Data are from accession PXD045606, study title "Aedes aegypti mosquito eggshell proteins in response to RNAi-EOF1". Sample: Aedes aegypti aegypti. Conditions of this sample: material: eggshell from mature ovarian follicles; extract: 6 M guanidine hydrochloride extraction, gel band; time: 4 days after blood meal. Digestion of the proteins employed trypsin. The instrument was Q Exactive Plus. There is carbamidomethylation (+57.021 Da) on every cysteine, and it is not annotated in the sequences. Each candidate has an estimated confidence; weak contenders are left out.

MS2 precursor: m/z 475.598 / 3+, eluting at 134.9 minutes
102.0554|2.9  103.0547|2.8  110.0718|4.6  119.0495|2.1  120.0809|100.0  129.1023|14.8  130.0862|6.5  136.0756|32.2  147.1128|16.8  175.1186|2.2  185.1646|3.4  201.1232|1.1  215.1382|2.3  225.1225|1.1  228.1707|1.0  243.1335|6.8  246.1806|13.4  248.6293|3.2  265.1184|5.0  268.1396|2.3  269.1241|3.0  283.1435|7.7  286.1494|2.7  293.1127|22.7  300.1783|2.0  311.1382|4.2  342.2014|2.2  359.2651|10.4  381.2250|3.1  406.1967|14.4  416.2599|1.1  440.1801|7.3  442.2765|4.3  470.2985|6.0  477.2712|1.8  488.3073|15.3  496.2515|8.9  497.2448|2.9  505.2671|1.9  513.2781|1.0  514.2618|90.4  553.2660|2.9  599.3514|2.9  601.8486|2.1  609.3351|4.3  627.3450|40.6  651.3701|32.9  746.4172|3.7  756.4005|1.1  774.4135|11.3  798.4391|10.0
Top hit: ERLDIFYELVK (confidence 99%)
Elemental formula: C67H105N15O19
Intensity explained: 94%
Backbone bonds with an ion: 8 of 10
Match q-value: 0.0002
Protein's organism: Aedes aegypti
Neutral mass: 1423.772 Da
Residues the ladder does not order: E1-R2, L3-D4
Assigned peaks: y1 = 147.1128; y2 = 246.1806; y3 = 359.2651; y4 = 488.3073; y5 = 651.3701; y6 = 798.4391; b2 = 286.1494; b4 = 514.2618; b5 = 627.3450; b6 = 774.4135; y1-18 = 129.1023; y1-17 = 130.0862; y2-18 = 228.1707; y4-18 = 470.2985; y8-17^2 = 505.2671; b2-18 = 268.1396; b2-17 = 269.1241; b3-18 = 381.2250; b4-18 = 496.2515; b4-18^2 = 248.6293; b5-18 = 609.3351; b6-18 = 756.4005; a1 = 102.0554; a5 = 599.3514; a6 = 746.4172; int EL-28 = 215.1382; int EL-18 = 225.1225; int EL = 243.1335; int YE-28 = 265.1184; int FY-28 = 283.1435; int YE = 293.1127; int FY = 311.1382; int LDI = 342.2014; int YEL = 406.1967; int FYE = 440.1801; int IFYE = 553.2660; F immonium = 120.0809; Y immonium = 136.0756